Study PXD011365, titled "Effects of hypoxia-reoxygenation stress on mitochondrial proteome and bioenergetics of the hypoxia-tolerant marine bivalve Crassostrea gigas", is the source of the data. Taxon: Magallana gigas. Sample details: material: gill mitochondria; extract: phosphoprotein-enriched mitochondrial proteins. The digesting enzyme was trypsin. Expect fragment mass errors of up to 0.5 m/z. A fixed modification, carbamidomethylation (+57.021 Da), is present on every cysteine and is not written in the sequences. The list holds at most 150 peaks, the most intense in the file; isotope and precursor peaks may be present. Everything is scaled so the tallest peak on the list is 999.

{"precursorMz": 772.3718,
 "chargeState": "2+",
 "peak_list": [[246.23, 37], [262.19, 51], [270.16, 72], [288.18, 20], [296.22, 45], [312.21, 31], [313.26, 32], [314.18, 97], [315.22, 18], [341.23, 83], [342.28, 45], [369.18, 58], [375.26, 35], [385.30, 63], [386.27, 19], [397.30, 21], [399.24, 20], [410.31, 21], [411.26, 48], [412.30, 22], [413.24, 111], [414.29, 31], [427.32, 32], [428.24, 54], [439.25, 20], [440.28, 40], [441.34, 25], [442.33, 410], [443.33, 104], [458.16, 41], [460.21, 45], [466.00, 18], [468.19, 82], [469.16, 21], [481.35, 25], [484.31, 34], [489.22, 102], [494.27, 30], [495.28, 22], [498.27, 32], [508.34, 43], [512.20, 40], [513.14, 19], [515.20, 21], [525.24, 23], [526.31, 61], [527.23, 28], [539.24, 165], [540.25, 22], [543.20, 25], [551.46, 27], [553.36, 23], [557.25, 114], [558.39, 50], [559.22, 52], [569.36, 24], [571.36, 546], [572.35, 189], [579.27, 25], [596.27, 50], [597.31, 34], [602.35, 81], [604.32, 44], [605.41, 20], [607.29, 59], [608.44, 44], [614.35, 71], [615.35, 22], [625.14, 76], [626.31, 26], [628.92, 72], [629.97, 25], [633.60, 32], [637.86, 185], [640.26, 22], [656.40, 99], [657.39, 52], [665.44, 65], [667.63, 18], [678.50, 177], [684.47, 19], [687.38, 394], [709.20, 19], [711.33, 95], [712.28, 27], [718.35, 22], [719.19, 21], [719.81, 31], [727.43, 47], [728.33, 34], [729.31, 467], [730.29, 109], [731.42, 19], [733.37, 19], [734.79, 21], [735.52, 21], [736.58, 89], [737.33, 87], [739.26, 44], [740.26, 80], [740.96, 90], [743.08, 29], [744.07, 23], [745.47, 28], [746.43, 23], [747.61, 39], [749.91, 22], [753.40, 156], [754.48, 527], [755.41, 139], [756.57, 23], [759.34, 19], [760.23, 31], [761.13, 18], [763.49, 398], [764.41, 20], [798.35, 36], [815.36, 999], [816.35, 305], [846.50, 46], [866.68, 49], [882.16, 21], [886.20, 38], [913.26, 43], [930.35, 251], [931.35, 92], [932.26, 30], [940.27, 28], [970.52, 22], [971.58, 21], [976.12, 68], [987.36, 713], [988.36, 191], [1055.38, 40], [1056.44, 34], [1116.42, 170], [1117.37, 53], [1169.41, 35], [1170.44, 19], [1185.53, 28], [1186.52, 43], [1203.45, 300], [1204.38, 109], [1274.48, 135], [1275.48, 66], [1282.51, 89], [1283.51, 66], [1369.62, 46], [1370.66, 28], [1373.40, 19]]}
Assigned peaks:
262.19 → y(2) +SR
375.26 → y(3) +L
489.22 → y(4) +N
604.32 → y(5) +D
718.35 → y(6) +N
815.36 → y(7) +P
930.35 → y(8) +D
987.36 → y(9) +G
1116.42 → y(10) +E
1203.45 → y(11) +S
602.35 → y(11)++
1274.48 → y(12) +A
637.86 → y(12)++
687.38 → y(13)++ +V
270.16 → b(3) +AVV
341.23 → b(4) +A
428.24 → b(5) +S
557.25 → b(6) +E
729.31 → b(8) +GD
1055.38 → b(11) +PND
1169.41 → b(12) +N
1282.51 → b(13) +L
1369.62 → b(14) +S
1185.53 → y(11)-H2O
539.24 → b(6)-H2O
596.27 → b(7)-H2O
711.33 → b(8)-H2O
763.49 → prec-H2O++
540.25 → b(6)-H2O M+1
558.39 → b(6) M+1
605.41 → y(5) M+1
712.28 → b(8)-H2O M+1
730.29 → b(8) M+1
816.35 → y(7) M+1
931.35 → y(8) M+1
988.36 → y(9) M+1
1056.44 → b(11) M+1
1117.37 → y(10) M+1
1170.44 → b(12) M+1
1204.38 → y(11) M+1
1275.48 → y(12) M+1
1283.51 → b(13) M+1
1370.66 → b(14) M+1
Plausible peptides:
  AVVASEGDPNDNLSR	0.99
PTMs: none; Precursor mass error: +1.1 ppm; Share of listed intensity explained: 52%; Backbone bonds with an ion: 13 of 14; Protein match: MYND-type domain-containing protein (CGI_10014058, K1PK64); Position in protein: 335-349; Organism: Magallana gigas; Neutral mass: 1542.729 Da; Residues the ladder does not order: A1-V2